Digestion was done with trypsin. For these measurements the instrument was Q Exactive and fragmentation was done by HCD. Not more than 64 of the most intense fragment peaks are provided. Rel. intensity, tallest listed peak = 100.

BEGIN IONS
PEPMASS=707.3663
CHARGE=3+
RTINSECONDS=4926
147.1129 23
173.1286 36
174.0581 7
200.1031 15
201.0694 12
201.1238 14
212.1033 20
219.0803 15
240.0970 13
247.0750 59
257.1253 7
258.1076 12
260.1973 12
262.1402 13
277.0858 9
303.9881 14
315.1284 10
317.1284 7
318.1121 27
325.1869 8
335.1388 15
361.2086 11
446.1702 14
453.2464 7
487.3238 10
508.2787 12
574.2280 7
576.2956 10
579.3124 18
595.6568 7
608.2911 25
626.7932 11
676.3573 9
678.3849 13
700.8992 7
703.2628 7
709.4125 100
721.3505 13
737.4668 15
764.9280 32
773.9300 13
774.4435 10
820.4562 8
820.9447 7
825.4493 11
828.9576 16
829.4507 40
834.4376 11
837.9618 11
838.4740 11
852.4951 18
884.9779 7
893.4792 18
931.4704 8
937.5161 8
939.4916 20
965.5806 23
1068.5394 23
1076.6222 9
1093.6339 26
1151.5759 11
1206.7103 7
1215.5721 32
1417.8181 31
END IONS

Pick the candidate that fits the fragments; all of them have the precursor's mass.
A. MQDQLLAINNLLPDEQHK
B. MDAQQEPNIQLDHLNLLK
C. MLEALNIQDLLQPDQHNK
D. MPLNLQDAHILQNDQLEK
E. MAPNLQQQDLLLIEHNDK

Answer: B, MDAQQEPNIQLDHLNLLK. Compare the matched b and y ions: 1 for A, 17 for B, 1 for C, 1 for D and 3 for E.

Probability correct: 99%
Annotated peaks: 147.1129 -> y1 | 260.1973 -> y2 | 487.3238 -> y4 | 737.4668 -> y6 | 852.4951 -> y7 | 965.5806 -> y8 | 1093.6339 -> y9 | 1206.7103 -> y10 | 1417.8181 -> y12 | 709.4125 -> y12 2+ | 773.9300 -> y13 2+ | 837.9618 -> y14 2+ | 937.5161 -> y16 2+ | 247.0750 -> b2 | 318.1121 -> b3 | 446.1702 -> b4 | 574.2280 -> b5 | 700.8992 -> y12-NH3 2+ | 764.9280 -> y13-H2O 2+ | 828.9576 -> y14-H2O 2+ | 829.4507 -> y14-NH3 2+ | 893.4792 -> y15-NH3 2+ | 219.0803 -> a2 | 200.1031 -> internal-AQ | 212.1033 -> internal-PN | 240.0970 -> internal-QE-H2O | 257.1253 -> internal-QQ | 258.1076 -> internal-QE | 315.1284 -> internal-DAQ | 325.1869 -> internal-PNI | 453.2464 -> internal-PNIQ
Apparently also in the isolation window: TVM(ox)ENFVAFVDK/2 at m/z 708.35, with 201.1238 -> b2 | 262.1402 -> y2 | 361.2086 -> y3 | 508.2787 -> y4 | 579.3124 -> y5 | 678.3849 -> y6 | 825.4493 -> y7 | 939.4916 -> y8 | 1068.5394 -> y9 | 1215.5721 -> y10